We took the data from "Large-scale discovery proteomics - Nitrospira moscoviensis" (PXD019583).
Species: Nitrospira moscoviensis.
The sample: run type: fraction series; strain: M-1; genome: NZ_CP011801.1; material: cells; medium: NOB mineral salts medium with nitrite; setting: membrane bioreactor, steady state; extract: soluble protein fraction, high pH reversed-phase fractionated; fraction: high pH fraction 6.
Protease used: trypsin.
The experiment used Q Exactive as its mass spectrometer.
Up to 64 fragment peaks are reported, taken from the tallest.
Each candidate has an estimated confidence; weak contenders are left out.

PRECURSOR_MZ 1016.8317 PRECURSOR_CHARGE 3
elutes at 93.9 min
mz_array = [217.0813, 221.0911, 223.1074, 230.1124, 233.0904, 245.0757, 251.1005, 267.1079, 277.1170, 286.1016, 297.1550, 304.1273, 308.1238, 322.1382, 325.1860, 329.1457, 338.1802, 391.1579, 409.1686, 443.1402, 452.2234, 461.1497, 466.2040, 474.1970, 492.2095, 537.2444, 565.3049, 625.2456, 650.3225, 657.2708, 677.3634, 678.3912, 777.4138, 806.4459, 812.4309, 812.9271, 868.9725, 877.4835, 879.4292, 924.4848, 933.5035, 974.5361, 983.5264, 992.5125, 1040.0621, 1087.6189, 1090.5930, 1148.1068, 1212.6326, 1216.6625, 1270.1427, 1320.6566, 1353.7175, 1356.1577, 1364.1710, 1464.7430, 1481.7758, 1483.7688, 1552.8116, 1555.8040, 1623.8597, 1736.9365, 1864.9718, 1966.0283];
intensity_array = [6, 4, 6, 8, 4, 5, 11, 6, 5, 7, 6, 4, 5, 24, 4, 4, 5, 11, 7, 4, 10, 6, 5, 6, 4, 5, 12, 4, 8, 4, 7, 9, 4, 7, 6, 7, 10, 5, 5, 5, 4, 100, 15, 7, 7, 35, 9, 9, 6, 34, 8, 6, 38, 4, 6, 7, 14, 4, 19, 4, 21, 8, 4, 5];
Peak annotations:
338.1802 y2 +YR
452.2234 y3 +N
565.3049 y4 +L
678.3912 y5 +I
806.4459 y6 +Q
877.4835 y7 +A
974.5361 y8 +P
1087.6189 y9 +L
1216.6625 y10 +E
1353.7175 y11 +H
677.3634 y11 2+
1481.7758 y12 +Q
1552.8116 y13 +A
1623.8597 y14 +A
812.4309 y14 2+
1736.9365 y15 +L
868.9725 y15 2+
1864.9718 y16 +Q
1966.0283 y17 +T
983.5264 y17 2+
1040.0621 y18 2+ +L
1090.5930 y19 2+ +T
1148.1068 y20 2+ +D
1212.6326 y21 2+ +E
1270.1427 y22 2+ +D
1320.6566 y23 2+ +T
1364.1710 y24 2+ +S
322.1382 b3 +TGY
409.1686 b4 +S
625.2456 b6 +TD
1356.1577 b25 2+
1464.7430 y12-NH3
924.4848 y16-NH3 2+
304.1273 b3-H2O
391.1579 b4-H2O
492.2095 b5-H2O
217.0813 int TD
221.0911 int GY
223.1074 int YS-CO
230.1124 int TQ
233.0904 int YS-H2O
245.0757 int DE
251.1005 int YS
267.1079 int HE
297.1550 int PAQ
308.1238 int GYS
461.1497 int TDED
466.2040 int AQHE
812.9271 y14 2+ M+1
Possible peptides:
* TGYSTDEDTLTQLAAQHELPAQILNYR 0.99
Modifications: none; Formula: C132H206N36O47; Share of listed intensity explained: 88%; Protein's organism: Nitrospira moscoviensis; Precursor neutral mass: 3047.473 Da